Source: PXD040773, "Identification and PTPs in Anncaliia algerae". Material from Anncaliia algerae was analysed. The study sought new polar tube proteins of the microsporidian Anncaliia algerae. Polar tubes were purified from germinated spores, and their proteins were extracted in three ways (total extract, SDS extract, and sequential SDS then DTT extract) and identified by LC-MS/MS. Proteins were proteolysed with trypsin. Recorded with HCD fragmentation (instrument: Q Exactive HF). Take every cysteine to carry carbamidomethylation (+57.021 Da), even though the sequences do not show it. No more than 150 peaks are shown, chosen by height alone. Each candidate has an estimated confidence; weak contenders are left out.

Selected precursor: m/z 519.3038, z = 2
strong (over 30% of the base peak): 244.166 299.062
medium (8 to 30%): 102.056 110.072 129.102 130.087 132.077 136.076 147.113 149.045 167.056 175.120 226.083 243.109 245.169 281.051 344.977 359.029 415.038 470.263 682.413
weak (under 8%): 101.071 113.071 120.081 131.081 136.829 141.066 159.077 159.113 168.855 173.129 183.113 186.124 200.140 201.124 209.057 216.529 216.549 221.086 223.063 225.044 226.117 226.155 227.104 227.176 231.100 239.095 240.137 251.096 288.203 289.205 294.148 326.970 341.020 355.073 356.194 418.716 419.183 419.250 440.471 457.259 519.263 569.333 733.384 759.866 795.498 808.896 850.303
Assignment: NQIIVPEPK - 99%
Theoretical neutral mass: 1036.5917 Da
Precursor mass error: +1.3 ppm
Explained intensity: 33%
Bonds covered: 6 of 8
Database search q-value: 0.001
Assignments:
y2	244.166
y4	470.263
y1-H2O	129.102
b2	243.109
y1	147.113
y2 isotope	245.169
b2-NH3	226.083
y6	682.413
Imm-E	102.056
y1-NH3	130.087
y2-H2O	226.155
y7	795.498
y5	569.333
b3	356.194
Imm-Q	101.071